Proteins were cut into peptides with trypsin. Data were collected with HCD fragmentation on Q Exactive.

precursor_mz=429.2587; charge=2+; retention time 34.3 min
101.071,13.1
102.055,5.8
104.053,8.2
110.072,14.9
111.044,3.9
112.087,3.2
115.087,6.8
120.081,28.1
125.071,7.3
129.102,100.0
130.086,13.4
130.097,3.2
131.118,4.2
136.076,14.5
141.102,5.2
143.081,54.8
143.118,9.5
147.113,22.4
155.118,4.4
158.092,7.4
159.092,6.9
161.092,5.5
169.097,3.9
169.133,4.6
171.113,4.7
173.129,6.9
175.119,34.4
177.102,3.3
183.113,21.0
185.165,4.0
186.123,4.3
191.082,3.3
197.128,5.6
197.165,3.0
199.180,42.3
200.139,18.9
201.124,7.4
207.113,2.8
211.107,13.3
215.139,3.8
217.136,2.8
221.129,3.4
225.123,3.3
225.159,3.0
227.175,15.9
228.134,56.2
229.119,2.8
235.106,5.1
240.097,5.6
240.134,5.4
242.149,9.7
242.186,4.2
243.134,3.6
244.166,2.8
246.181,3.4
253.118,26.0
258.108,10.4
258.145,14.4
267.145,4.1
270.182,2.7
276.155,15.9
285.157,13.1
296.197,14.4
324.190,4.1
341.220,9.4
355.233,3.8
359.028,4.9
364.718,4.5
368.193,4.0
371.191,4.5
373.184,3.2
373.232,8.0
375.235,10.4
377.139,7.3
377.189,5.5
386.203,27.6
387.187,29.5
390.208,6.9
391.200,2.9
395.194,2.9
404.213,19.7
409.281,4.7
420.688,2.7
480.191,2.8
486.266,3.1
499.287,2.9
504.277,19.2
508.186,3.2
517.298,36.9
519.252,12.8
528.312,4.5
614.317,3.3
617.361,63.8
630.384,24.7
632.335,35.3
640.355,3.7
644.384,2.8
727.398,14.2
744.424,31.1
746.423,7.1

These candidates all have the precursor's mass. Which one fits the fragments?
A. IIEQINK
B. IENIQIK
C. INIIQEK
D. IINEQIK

INIIQEK, choice C. Matched b and y ions by option: 3 for A, 3 for B, 8 for C and 5 for D.

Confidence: good
Fragment annotation:
y1 +K: 147.11
y2 +E: 276.16
y3 +Q: 404.21
y4 +I: 517.30
y5 +I: 630.38
y6 +N: 744.42
b2 +IN: 228.13
b3 +I: 341.22
y1-H2O: 129.10
y1-NH3: 130.09
y2-H2O: 258.15
y3-H2O: 386.20
y3-NH3: 387.19
y4-H2O: 499.29
y6-NH3: 727.40
b2-NH3: 211.11
b3-NH3: 324.19
a2: 200.14
int. IIQ: 355.23
int. IQE: 371.19
imm(Q): 101.07
imm(E): 102.06